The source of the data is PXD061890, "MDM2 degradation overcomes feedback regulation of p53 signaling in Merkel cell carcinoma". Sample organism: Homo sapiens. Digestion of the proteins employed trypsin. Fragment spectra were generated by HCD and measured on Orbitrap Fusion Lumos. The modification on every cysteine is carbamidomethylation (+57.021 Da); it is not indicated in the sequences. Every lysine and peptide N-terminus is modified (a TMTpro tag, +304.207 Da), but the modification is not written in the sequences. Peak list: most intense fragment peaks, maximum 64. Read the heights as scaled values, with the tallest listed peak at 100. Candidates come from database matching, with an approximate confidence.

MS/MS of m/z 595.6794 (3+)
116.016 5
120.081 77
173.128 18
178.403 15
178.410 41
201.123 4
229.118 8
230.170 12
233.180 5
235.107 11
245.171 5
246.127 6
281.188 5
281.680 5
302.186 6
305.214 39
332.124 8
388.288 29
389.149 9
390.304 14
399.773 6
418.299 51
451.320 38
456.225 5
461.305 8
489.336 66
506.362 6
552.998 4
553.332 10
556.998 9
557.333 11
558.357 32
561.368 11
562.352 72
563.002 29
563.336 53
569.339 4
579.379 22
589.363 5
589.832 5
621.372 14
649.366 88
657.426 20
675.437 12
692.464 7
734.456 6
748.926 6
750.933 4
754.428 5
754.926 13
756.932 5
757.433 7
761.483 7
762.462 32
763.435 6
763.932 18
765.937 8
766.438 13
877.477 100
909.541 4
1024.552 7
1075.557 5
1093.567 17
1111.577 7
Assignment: IACLDFS(-h2o)LQK [90%]
PTMs: dehydration on S7
Molecular formula: C69[13C]14H135N15[15N]4O21S
Error: +0.7 ppm
Explained intensity: 58%
Protein match: T-complex protein 1 subunit alpha (TCP1, P17987)
Location: 234-243
Species: Homo sapiens
Order not shown by the fragments: L4-D5
Labelled peaks: 120.081 -> imm(F), 201.123 -> internal-LD-CO, 229.118 -> internal-LD, 281.680 -> y2-NH3++, 305.214 -> whole tag, 332.124 -> internal-DFS(-h2o), 389.149 -> internal-CLD, 390.304 -> a1, 418.299 -> b1, 451.320 -> y1, 489.336 -> b2, 561.368 -> y2-H2O, 562.352 -> y2-NH3, 579.379 -> y2, 621.372 -> a3, 649.366 -> b3, 675.437 -> y3-NH3, 692.464 -> y3, 761.483 -> y4, 877.477 -> b5, 1024.552 -> b6, 1075.557 -> b7-H2O, 1093.567 -> b7